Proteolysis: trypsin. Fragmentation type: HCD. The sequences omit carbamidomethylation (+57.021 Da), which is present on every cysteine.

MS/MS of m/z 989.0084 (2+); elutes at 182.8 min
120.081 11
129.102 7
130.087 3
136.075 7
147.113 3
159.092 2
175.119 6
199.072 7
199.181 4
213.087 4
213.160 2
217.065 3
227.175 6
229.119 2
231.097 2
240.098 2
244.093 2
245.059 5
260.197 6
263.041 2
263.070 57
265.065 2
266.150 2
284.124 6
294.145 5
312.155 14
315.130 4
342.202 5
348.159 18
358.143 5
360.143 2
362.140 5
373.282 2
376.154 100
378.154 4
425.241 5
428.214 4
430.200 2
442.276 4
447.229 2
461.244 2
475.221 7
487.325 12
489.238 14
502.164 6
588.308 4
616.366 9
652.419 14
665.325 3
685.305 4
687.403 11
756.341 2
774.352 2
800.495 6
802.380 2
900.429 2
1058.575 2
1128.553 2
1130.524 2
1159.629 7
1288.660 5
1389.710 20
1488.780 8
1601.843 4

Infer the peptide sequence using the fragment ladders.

A precursor at m/z 989.0084 with charge 2+ means a neutral mass of 1976.002 Da.

The y ions, taken from the C-terminus, build up from water plus a proton (19.018):
y1 147.113: +128.095 = K
y2 260.197: +113.084 = L/I
y3 373.282: +113.085 = L/I
y4 487.325: +114.043 = N
y5 616.366: +129.041 = E
y6 687.403: +71.037 = A
y7 800.495: +113.092 = L/I
y9 1058.575: +258.080 = a gap consistent with E + E
y10 1159.629: +101.054 = T
y11 1288.660: +129.031 = E
y12 1389.710: +101.050 = T
y13 1488.780: +99.070 = V
Mass difference, last y ion to MH+: 488.23 = residues left unassigned

b series (read from the N-terminus; start 1.007, a proton):
b2 263.070: +262.063 = a gap that fits D + M(+15.99), or M + M (order open)
b3 376.154: +113.084 = L/I
b4 489.238: +113.084 = L/I
b5 588.308: +99.070 = V

These steps get as far as [262.063]LLVTET[258.080]LAENLLK, leaving the gaps open. L stands for leucine or isoleucine, which have the same mass.

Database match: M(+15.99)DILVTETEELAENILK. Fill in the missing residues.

M(+15.99)D weighs 262.062, for the gap of 262.063.
EE weighs 258.085, for the gap of 258.080.
Calculated mass 1976.002 Da; observed 1976.002 Da.

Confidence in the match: 99%
Matched peaks: 129.102 is y1-H2O | 130.087 is y1-NH3 | 147.113 is y1 | 199.072 is b2-CH4SO | 199.181 is int(IL-CO) | 213.087 is int(TE-H2O) | 213.160 is int(LV) | 227.175 is int(IL) | 229.119 is int(DI) | 231.097 is int(TE) | 244.093 is int(EN) | 245.059 is b2-H2O | 260.197 is y2 | 263.070 is b2 | 312.155 is b3-CH4SO | 315.130 is int(AEN) | 342.202 is int(DIL) | 348.159 is a3 | 358.143 is b3-H2O | 360.143 is int(ETE) | 373.282 is y3 | 376.154 is b3 | 425.241 is b4-CH4SO | 428.214 is int(LAEN) | 461.244 is a4 | 487.325 is y4 | 489.238 is b4 | 588.308 is b5 | 616.366 is y5 | 687.403 is y6 | 800.495 is y7 | 1058.575 is y9 | 1159.629 is y10 | 1288.660 is y11 | 1389.710 is y12 | 1488.780 is y13